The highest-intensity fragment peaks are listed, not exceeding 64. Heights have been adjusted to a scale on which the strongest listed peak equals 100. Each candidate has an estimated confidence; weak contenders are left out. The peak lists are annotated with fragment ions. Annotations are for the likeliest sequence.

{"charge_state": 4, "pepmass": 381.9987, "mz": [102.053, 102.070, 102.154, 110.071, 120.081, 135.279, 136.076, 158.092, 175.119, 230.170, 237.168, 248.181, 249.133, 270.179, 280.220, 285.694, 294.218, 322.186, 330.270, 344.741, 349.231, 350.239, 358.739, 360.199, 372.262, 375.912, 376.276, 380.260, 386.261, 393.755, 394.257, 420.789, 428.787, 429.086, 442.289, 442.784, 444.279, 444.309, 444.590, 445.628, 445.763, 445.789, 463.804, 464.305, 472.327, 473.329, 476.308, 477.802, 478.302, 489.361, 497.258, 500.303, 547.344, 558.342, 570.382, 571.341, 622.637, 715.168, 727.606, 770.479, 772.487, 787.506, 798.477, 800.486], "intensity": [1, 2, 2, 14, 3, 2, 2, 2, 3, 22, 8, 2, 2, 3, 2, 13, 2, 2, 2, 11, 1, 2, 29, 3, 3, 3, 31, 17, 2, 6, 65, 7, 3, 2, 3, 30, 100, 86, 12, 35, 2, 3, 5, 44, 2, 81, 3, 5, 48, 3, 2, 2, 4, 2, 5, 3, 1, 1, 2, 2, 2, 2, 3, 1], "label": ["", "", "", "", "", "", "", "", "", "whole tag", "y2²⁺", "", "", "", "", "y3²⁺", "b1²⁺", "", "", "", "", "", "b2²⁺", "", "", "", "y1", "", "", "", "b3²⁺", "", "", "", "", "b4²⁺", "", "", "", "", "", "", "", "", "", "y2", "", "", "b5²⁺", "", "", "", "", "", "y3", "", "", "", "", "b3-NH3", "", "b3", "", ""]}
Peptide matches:
* [TMT6plex]-K[TMT6plex]EAPAPPK[TMT6plex] | 0.99
Modified residues: a TMT 6/10/11-plex tag on the N-terminus, a TMT 6/10/11-plex tag on K1 and a TMT 6/10/11-plex tag on K8 | Precursor mass error: +0.8 ppm | Share of listed intensity explained: 44% | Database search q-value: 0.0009 | Order not fixed by the main ion series: none

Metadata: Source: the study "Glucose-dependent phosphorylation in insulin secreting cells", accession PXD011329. Taxon: Rattus norvegicus. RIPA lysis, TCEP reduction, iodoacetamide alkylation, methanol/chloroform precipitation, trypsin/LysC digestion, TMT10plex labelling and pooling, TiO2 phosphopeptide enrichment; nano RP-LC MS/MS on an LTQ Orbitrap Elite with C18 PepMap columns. Experimental condition: strain: INS-1E; material: cell lysate; medium: Krebs-Ringer bicarbonate HEPES buffer; multiplexed conditions: high glucose 16.7 mM and low glucose 2.5 mM at 5, 30 and 60 min. The protease used was trypsin. Spectrometer: LTQ Orbitrap Elite.